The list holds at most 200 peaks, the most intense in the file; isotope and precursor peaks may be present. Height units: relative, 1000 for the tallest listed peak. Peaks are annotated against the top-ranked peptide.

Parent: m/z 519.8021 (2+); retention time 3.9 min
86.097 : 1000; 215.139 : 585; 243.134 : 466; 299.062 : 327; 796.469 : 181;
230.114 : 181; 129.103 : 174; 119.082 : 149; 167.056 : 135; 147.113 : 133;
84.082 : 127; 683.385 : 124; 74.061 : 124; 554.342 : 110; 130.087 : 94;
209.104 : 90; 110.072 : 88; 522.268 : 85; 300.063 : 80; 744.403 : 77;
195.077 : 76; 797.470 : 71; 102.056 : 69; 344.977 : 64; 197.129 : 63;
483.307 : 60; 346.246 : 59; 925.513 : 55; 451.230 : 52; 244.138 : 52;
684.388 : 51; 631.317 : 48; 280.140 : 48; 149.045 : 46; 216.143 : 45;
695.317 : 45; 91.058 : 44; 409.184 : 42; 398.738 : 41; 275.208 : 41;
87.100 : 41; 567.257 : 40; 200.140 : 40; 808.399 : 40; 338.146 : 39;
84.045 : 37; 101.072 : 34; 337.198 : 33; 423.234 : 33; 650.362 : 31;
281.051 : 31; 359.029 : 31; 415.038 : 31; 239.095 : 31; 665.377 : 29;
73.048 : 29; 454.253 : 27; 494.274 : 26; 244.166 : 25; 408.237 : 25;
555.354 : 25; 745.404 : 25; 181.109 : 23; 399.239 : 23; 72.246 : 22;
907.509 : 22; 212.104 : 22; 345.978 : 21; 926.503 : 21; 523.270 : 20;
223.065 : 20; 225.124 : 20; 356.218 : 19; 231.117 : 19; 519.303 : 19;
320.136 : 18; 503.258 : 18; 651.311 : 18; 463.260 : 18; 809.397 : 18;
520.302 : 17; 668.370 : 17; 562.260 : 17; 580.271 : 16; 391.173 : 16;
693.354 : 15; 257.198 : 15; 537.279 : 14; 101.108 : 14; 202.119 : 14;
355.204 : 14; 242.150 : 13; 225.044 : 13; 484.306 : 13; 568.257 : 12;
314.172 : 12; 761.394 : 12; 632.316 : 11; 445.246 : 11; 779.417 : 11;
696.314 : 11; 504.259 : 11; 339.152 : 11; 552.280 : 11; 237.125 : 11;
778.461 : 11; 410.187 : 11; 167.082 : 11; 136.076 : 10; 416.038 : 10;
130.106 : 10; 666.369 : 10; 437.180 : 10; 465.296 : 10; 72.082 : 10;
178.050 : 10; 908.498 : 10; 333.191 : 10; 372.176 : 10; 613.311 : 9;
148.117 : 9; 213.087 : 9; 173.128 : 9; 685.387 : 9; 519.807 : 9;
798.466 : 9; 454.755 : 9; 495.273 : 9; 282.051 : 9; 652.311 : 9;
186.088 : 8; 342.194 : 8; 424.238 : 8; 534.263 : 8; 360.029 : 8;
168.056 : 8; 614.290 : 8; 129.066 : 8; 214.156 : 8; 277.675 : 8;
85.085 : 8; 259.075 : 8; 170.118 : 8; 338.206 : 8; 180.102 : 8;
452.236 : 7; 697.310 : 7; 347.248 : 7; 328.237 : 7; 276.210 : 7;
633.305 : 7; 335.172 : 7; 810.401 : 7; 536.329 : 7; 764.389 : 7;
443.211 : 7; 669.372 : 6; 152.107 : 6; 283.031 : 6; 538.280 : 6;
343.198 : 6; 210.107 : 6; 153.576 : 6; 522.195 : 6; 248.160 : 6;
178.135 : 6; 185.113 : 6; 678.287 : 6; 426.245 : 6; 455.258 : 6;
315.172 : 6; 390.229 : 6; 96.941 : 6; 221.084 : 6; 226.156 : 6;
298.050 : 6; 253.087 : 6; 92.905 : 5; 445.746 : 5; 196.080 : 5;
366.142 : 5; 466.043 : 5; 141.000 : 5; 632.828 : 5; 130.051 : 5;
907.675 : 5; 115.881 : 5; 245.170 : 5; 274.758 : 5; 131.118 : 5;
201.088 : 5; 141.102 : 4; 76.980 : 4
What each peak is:
  147.113 y1+
  275.208 y2+
  346.246 y3+
  483.307 y4+
  554.342 y5+
  277.675 y5++
  683.385 y6+
  342.194 y6++
  796.469 y7+
  398.738 y7++
  925.513 y8+
  463.260 y8++
  243.134 b2+
  356.218 b3+
  693.354 b6+
  764.389 b7+
  129.103 y1-H2O+
  130.087 y1-NH3+
  257.198 y2-H2O+
  328.237 y3-H2O+
  465.296 y4-H2O+
  665.377 y6-H2O+
  333.191 y6-H2O++
  778.461 y7-H2O+
  390.229 y7-NH3++
  907.509 y8-H2O+
  454.253 y8-H2O++
  225.124 b2-H2O+
  338.206 b3-H2O+
  215.139 a2+
  181.109 int. AH-CO
  200.140 int. AK
  201.088 int. EA
  209.104 int. AH
  280.140 int. AHA
  314.172 int. IEA
  320.136 int. EAH-H2O
  337.198 int. HAK
  338.146 int. EAH
  372.176 int. EIE
  408.237 int. AHAK
  409.184 int. EAHA
  443.211 int. EIEA
  451.230 int. IEAH
  84.045 imm. E-H2O
  84.082 imm. K-NH3
  86.097 imm. L/I
  101.108 imm. K
  102.056 imm. E
  110.072 imm. H
  85.085 imm. K-NH3 iso1
  87.100 imm. L/I iso1
  130.106 y1-H2O+ iso1
  148.117 y1+ iso1
  210.107 int. AH iso1
  216.143 a2+ iso1
  244.138 b2+ iso1
  276.210 y2+ iso1
  315.172 int. IEA iso1
  339.152 int. EAH iso1
  347.248 y3+ iso1
  399.239 y7++ iso1
  410.187 int. EAHA iso1
  452.236 int. IEAH iso1
  454.755 y8-H2O++ iso1
  455.258 y8-H2O++ iso2
  484.306 y4+ iso1
  684.388 y6+ iso1
  685.387 y6+ iso2
  797.470 y7+ iso1
Matches:
#1 LEIEAHAKK (near certain)
Explained intensity: 61%
Bond coverage: 8 of 8
From protein: Large ribosomal subunit protein bL9 (rplI, A0A0K2G6G8)
Protein positions: 63-71
Protein's organism: Nitrospira moscoviensis

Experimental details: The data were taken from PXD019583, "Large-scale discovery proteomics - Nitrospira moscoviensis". The sample material stems from Nitrospira moscoviensis. The sample: strain: M-1; genome: NZ_CP011801.1; material: cells; medium: NOB mineral salts medium with nitrite; setting: membrane bioreactor, steady state; extract: membrane protein fraction (DDM solubilised). The protease used was trypsin. Spectra from Q Exactive.